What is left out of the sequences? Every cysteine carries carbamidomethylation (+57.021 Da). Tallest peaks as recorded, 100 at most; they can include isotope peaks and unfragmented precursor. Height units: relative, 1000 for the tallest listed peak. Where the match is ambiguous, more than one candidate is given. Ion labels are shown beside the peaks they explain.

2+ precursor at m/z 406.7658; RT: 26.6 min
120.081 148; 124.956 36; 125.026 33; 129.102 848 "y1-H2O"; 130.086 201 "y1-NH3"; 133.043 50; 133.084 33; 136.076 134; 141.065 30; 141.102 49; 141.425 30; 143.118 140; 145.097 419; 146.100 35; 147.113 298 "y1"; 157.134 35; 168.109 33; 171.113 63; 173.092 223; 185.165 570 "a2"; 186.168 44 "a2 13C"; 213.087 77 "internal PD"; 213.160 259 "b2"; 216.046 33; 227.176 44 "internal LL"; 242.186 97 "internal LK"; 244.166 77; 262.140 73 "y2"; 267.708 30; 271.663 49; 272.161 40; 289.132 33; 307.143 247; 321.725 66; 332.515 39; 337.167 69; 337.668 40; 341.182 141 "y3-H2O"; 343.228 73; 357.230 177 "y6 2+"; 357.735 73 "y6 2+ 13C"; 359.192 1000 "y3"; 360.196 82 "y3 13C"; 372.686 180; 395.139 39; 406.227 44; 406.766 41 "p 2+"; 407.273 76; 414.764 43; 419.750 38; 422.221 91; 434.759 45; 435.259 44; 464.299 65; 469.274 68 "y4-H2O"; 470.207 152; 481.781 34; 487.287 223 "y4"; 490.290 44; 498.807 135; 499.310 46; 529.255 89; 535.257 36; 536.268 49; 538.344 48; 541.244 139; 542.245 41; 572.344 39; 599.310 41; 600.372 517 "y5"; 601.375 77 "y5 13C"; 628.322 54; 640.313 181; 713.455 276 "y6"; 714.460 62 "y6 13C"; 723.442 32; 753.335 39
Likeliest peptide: VLLKPDK
Confidence: 50%
Other possibilities: VILKPDK (50%)
Leucine and isoleucine cannot be told apart here.
Precursor neutral mass: 811.517 Da

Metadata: The sample comes from Trichoplusia ni. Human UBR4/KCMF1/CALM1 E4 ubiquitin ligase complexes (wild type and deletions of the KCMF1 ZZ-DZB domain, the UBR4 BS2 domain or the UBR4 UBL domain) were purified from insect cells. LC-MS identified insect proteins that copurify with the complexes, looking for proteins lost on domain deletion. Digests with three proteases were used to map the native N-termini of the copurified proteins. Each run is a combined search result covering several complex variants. Sample details: strain: High Five cells; material: purified recombinant human UBR4/KCMF1/CALM1 complex with copurified insect proteins; extract: HisTrap affinity and size-exclusion purification. Proteins were digested with trypsin. Mass spectrometer: Orbitrap Exploris 480. Fragmentation method: HCD.